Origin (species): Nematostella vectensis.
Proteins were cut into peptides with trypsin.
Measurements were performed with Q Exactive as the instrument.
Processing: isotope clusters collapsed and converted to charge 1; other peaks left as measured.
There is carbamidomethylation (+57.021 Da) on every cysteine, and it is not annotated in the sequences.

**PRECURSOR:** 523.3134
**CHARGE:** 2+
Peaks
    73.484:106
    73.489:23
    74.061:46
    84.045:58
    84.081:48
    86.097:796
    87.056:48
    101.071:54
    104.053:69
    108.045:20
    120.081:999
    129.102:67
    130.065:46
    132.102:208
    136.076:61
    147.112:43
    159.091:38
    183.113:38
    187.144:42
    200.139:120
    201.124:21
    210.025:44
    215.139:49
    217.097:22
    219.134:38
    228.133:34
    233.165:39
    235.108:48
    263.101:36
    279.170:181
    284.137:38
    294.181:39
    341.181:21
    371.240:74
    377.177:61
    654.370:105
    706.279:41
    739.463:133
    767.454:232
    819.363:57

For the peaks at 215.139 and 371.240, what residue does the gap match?
gap=156.101; residue=arginine (R); residue mass=156.101

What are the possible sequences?
TLRPWIFL (prob. 0.95)

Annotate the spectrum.
120.08 = Imm-F, 86.10 = Imm-L/I, 767.45 = b_6, 132.10 = y_1, 279.17 = y_2, 739.46 = a_6, 654.37 = b_5, 371.24 = b_3, 215.14 = b_2, 74.06 = a_1, 187.14 = a_2, 159.09 = Imm-W, 284.14 = int PW